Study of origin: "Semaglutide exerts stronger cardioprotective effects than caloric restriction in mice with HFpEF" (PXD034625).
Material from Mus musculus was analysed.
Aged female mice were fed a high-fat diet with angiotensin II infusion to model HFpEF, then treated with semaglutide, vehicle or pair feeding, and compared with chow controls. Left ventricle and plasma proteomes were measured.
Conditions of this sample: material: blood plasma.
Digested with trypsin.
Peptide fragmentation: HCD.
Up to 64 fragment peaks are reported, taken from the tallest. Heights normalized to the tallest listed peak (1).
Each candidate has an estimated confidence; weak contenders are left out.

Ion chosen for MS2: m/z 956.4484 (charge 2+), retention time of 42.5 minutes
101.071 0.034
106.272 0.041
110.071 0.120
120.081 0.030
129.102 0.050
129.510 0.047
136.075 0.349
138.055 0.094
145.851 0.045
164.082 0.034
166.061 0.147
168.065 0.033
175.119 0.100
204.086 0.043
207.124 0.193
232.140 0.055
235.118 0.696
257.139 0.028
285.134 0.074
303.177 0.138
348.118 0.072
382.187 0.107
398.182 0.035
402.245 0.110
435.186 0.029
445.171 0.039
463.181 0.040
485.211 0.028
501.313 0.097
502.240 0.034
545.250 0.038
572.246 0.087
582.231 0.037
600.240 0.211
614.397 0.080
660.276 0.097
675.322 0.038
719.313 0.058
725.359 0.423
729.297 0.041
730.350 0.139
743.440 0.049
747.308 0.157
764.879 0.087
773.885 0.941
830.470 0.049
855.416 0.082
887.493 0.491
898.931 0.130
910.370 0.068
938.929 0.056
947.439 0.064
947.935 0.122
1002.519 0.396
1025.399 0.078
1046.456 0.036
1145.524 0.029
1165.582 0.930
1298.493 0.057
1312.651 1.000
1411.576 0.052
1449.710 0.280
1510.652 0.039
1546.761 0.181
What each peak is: y1 175.119 | y2 232.140 | y3 303.177 | y4 402.245 | y5 501.313 | y6 614.397 | y7 743.440 | y8 830.470 | y9 887.493 | y10 1002.519 | y11 1165.582 | y12 1312.651 | y13 1449.710 | y13²⁺ 725.359 | y14 1546.761 | y14²⁺ 773.885 | y15²⁺ 855.416 | y16²⁺ 898.931 | b4 463.181 | b5 600.240 | b6 747.308 | b7 910.370 | b8 1025.399 | b11 1298.493 | b12 1411.576 | b13 1510.652 | y14-H2O²⁺ 764.879 | b3-H2O 348.118 | b4-H2O 445.171 | b5-H2O 582.231 | b6-H2O 729.297 | a4 435.186 | a5 572.246 | a6 719.313 | prec-H2O²⁺ 947.439 | prec-NH3²⁺ 947.935 | internal PH-CO 207.124 | internal PH 235.118 | internal HF-CO 257.139 | internal HF 285.134 | internal PHF 382.187 | internal YPH 398.182 | internal SYPH 485.211 | internal YPHF 545.250 | internal PHFYD 660.276 | H immonium 110.071 | F immonium 120.081 | Y immonium 136.075
Top candidate: N(+0.98)SYPHFYDGSEIVVAGR
Probability: 99%
Formula: C86H122N22O28 | Error: +1.2 ppm | Intensity explained: 91% | Backbone bonds with an ion: 16 of 16 | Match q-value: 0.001 | From protein: Inter-alpha-trypsin inhibitor heavy chain H3 (Itih3, Q61704) | Position in protein: 490-506 | Protein's organism: Mus musculus | Measured neutral mass: 1910.882 Da | Order not fixed by the main ion series: none